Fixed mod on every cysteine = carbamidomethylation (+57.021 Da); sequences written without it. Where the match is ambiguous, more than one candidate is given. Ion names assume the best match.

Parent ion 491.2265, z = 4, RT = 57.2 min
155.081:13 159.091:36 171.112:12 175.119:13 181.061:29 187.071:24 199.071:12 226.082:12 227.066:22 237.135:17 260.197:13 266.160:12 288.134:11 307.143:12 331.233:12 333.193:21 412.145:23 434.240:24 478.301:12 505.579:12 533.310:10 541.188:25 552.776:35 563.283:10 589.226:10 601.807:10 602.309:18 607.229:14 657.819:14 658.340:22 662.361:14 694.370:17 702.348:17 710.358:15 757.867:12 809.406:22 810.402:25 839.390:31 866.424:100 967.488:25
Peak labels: y2 = 333.193, y3 = 434.240, y4 = 563.283, y5 = 710.358, y6 = 839.390, y7 = 967.488, y8 2+ = 552.776, y9 2+ = 602.309, y11 2+ = 702.348, y10-H2O 2+ = 657.819, y12-H2O 2+ = 757.867, b2-H2O = 226.082, b2-NH3 = 227.066, b4-H2O = 412.145, b5-H2O = 541.188, internal-GE = 187.071, internal-VH = 237.135, internal-HK = 266.160, internal-TW = 288.134, Imm-W = 159.091
Candidates, best first:
- QDGEEAEVHKEFETWK 0.99
PTMs: none
Theoretical neutral mass: 1960.8803 Da
Precursor error: -1.7 ppm
Bonds covered: 9 of 15
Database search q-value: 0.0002
Protein match: Cystein proteinase inhibitor protein salarin (salarin, Q70SU8)
Position in protein: 263-278
Organism: Salmo salar
Peptide ends: one end was not made by the enzyme

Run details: The specimen is from Salmo salar. The sample: material: blood plasma. Proteolysis: trypsin. Data were collected on Q Exactive.